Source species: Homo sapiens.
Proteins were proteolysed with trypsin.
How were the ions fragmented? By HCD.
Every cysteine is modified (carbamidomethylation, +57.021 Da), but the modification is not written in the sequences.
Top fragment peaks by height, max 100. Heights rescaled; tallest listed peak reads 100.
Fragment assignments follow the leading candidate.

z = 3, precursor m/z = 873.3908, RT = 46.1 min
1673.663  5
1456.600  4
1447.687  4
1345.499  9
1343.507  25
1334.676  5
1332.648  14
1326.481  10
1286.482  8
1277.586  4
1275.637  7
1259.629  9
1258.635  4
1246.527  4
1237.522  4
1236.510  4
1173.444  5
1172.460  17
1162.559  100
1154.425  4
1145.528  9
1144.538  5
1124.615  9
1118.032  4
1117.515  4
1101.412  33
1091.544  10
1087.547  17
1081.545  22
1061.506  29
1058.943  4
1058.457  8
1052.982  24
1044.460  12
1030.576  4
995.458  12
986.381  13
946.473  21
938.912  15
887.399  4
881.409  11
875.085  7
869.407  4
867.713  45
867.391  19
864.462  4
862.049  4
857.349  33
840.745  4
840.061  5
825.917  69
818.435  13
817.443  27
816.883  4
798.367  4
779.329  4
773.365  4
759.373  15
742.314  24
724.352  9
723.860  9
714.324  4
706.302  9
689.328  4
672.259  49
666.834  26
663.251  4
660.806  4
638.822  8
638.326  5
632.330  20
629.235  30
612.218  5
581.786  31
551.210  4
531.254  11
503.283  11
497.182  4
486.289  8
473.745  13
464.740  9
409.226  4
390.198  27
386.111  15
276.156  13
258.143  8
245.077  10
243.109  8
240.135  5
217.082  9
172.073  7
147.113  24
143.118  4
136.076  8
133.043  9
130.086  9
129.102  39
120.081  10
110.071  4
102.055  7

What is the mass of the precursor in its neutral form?
2617.151 Da, which is the difference m/z − 1.00728 multiplied by 3.

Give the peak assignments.
102.055 immonium E, 129.102 y1-H2O, 130.086 y1-NH3, 133.043 immonium C(cam), 147.113 y1, 172.073 int NG, 217.082 int TD, 243.109 int ANG, 245.077 int DE, 258.143 y2-H2O, 276.156 y2, 386.111 b3, 390.198 y3, 409.226 y7++, 464.740 y8-H2O++, 473.745 y8++, 497.182 b4-NH3, 503.283 y4, 531.254 y9++, 551.210 b9++, 581.786 y10++, 612.218 b5-NH3, 629.235 b5, 632.330 y5, 638.326 y11++, 663.251 b12-H2O++, 666.834 y12++, 672.259 b12++, 714.324 a6, 723.860 y13++, 742.314 b6, 759.373 y14++, 779.329 b14++, 798.367 y21+++, 816.883 y15++, 817.443 y7, 857.349 b7, 867.391 prec-H2O+++, 867.713 prec-NH3+++, 881.409 y16++, 938.912 y17++, 946.473 y8, 986.381 b8, 995.458 y18++, 1044.460 y19-NH3++, 1052.982 y19++, 1058.457 b19++, 1061.506 y9, 1101.412 b9, 1144.538 y10-H2O, 1145.528 y10-NH3, 1154.425 b10-H2O, 1162.559 y10, 1172.460 b10, 1236.510 b22++, 1258.635 y11-NH3, 1275.637 y11, 1286.482 b11, 1326.481 b12-NH3, 1332.648 y12, 1343.507 b12, 1456.600 b13

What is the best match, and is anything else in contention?
[-17.0265]-QNCKDLDEDANGITDEGKEINEK
Assignment confidence: 99%